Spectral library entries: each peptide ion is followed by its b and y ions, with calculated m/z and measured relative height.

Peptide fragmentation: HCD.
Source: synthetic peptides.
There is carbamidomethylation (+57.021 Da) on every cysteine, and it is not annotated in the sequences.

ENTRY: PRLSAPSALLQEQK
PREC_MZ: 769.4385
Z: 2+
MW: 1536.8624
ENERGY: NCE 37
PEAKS
[147.113] 36 y1
[254.161] 18 b2
[275.171] 23 y2
[355.203] 4 b7++
[390.722] 25 b8++
[404.214] 13 y3
[447.264] 23 b9++
[503.806] 11 b10++
[525.314] 25 b5
[532.273] 13 y4
[567.835] 4 b11++
[645.357] 7 y5
[709.399] 6 b7
[780.436] 79 b8
[893.520] 100 b9
[1006.604] 59 b10
[1013.563] 7 y9
[1134.663] 36 b11
[1263.706] 49 b12

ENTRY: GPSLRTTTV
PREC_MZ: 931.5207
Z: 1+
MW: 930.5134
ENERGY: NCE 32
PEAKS
[155.081] 11 b2
[219.134] 7 y2
[242.114] 36 b3
[355.198] 18 b4
[511.299] 100 b5
[577.330] 32 y5
[612.346] 25 b6
[690.414] 14 y6
[713.394] 14 b7
[777.446] 11 y7
[814.442] 43 b8
[874.499] 4 y8

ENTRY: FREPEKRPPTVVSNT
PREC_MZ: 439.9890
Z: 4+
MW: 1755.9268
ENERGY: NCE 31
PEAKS
[120.066] 28 y1
[217.113] 5 b3++
[265.640] 3 b4++
[304.177] 5 b2
[330.161] 2 b5++
[347.526] 1 b8+++
[413.560] 13 b10+++
[433.219] 24 b3
[446.582] 21 b11+++
[472.259] 3 b7++
[479.605] 8 b12+++
[508.616] 9 b13+++
[530.272] 2 b4
[537.293] 1 y14+++
[546.630] 2 b14+++
[619.836] 27 b10++
[620.325] 17 y6
[659.315] 10 b5
[669.370] 100 b11++
[718.904] 25 b12++
[762.420] 7 b13++

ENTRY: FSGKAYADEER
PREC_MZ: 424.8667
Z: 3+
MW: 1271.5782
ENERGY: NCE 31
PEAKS
[175.119] 36 y1
[235.108] 21 b2
[274.619] 2 y4++
[304.162] 50 y2
[310.138] 1 y5++
[420.224] 6 b4
[433.204] 47 y3
[491.235] 26 y8++
[519.746] 25 y9++
[548.231] 54 y4
[563.262] 68 y10++
[619.268] 63 y5
[654.325] 4 b6
[725.362] 1 b7
[782.332] 81 y6
[853.369] 100 y7
[981.464] 1 y8

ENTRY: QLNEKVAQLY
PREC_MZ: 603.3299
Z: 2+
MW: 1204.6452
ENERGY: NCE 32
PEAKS
[182.081] 100 y1
[242.150] 27 b2
[295.165] 61 y2
[356.193] 6 b3
[392.222] 6 b7++
[423.224] 4 y3
[456.251] 3 b8++
[485.235] 13 b4
[512.793] 6 b9++
[593.329] 2 y5
[613.330] 7 b5
[712.399] 11 b6
[721.424] 12 y6
[783.436] 41 b7
[850.467] 6 y7
[911.495] 22 b8
[964.510] 29 y8
[1024.579] 5 b9
[1077.594] 5 y9

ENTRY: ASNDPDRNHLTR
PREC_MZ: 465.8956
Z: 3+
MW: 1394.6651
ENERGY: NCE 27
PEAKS
[159.076] 11 b2
[175.119] 3 y1
[263.658] 2 y4++
[273.119] 2 b3
[276.167] 4 y2
[388.146] 6 b4
[389.251] 6 y3
[398.730] 12 y6++
[456.244] 2 y7++
[504.218] 3 b9++
[504.770] 100 y8++
[526.310] 2 y4
[562.284] 18 y9++
[611.284] 4 b11++
[619.305] 69 y10++
[662.821] 54 y11++
[870.370] 1 b8

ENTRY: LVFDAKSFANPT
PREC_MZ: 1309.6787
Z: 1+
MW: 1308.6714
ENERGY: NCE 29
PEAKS
[213.160] 19 b2
[217.118] 8 y2
[331.161] 2 y3
[360.228] 4 b3
[402.198] 2 y4
[475.255] 25 b4
[546.292] 48 b5
[549.267] 7 y5
[636.299] 2 y6
[674.387] 31 b6
[761.419] 55 b7
[764.394] 20 y7
[835.431] 24 y8
[908.488] 33 b8
[950.458] 5 y9
[979.525] 73 b9
[1093.568] 100 b10
[1097.526] 10 y10
[1190.620] 12 b11

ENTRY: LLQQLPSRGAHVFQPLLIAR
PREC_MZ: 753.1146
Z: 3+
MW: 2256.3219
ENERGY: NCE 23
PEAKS
[601.344] 67 b11++
[650.878] 100 b12++
[682.461] 67 y6
[724.412] 33 b13++
[788.441] 67 b14++
[831.484] 100 y15++
[952.055] 67 y17++
[957.588] 67 y8
[1016.084] 33 y18++

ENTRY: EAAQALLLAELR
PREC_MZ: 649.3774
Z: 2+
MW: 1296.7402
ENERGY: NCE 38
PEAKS
[175.119] 34 y1
[201.087] 38 b2
[272.124] 9 b3
[288.203] 61 y2
[400.183] 5 b4
[417.246] 13 y3
[471.220] 4 b5
[488.283] 47 y4
[601.367] 77 y5
[714.451] 95 y6
[827.535] 90 y7
[898.572] 100 y8
[1026.631] 29 y9
[1097.668] 16 y10

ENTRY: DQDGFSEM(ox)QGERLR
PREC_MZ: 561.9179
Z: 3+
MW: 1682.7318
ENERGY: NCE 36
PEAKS
[175.119] 72 y1
[244.093] 94 b2
[288.203] 19 y2
[315.688] 3 y5++
[359.120] 16 b3
[379.717] 16 y6++
[444.304] 22 y3
[453.235] 41 y7++
[517.756] 25 y8++
[561.272] 100 y9++
[630.368] 9 y5
[634.806] 31 y10++
[663.317] 91 y11++
[720.830] 78 y12++

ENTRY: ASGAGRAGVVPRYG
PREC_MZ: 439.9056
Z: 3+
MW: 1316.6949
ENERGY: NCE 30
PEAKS
[159.076] 9 b2
[216.098] 1 b3
[492.257] 18 y4
[516.291] 12 y10++
[551.809] 14 y11++
[580.320] 100 y12++
[591.325] 3 y5
[623.836] 58 y13++
[727.385] 3 b9
[747.415] 2 y7
[818.452] 3 y8

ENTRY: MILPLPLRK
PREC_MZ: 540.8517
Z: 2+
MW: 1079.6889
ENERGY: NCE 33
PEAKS
[147.113] 9 y1
[245.132] 46 b2
[257.179] 1 y4++
[313.721] 1 y5++
[358.216] 5 b3
[362.247] 18 y6++
[418.789] 13 y7++
[513.351] 27 y4
[626.435] 7 y5
[723.488] 100 y6
[836.572] 23 y7
[949.656] 3 y8

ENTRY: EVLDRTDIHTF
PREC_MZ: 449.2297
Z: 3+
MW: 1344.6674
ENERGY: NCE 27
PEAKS
[166.086] 33 y1
[229.118] 5 b2
[267.134] 20 y2
[404.193] 5 y3
[445.230] 15 y7++
[502.743] 97 y8++
[517.277] 10 y4
[559.285] 100 y9++
[608.820] 3 y10++
[632.304] 3 y5
[714.378] 12 b6
[733.352] 4 y6